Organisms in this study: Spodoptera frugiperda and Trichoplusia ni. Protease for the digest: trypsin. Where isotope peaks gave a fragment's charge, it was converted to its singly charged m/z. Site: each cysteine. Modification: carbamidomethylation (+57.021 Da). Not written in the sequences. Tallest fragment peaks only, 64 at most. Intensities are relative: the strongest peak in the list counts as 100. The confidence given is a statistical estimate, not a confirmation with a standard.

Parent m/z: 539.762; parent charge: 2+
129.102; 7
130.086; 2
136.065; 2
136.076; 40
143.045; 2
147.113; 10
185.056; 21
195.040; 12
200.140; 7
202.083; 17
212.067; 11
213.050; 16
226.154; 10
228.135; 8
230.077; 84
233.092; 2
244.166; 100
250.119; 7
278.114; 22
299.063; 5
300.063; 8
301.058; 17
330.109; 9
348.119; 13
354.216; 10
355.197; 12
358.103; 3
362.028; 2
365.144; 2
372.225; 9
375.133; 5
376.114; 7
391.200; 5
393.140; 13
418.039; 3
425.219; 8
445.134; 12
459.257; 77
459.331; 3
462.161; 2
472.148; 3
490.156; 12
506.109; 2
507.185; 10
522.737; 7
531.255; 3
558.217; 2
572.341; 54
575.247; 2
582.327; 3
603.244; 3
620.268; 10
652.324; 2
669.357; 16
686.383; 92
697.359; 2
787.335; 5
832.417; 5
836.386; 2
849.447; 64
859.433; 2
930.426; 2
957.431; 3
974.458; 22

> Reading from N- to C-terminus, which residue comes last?
K, that is, lysine.

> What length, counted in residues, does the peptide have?
9 residues in total.

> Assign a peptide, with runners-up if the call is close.
DNYNISQPK, 0.99

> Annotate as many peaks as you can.
y1-H2O 129.102
y1-NH3 130.086
imm. Y 136.076
y1 147.113
NI-CO internal 200.140
a2 202.083
b2-H2O 212.067
b2-NH3 213.050
y2-H2O 226.154
NI internal 228.135
b2 230.077
y2 244.166
NY-CO internal 250.119
NY internal 278.114
y3-H2O 354.216
y3-NH3 355.197
a3 365.144
y3 372.225
b3-H2O 375.133
b3-NH3 376.114
YNI internal 391.200
b3 393.140
y4 459.257
b4-NH3 490.156
b4 507.185
y5 572.341
b5-NH3 603.244
b5 620.268
y6-NH3 669.357
y6 686.383
y7-NH3 832.417
y7 849.447

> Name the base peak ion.
The peak at m/z 244.166 is y2: the last 2 residues (PK), charge 1+.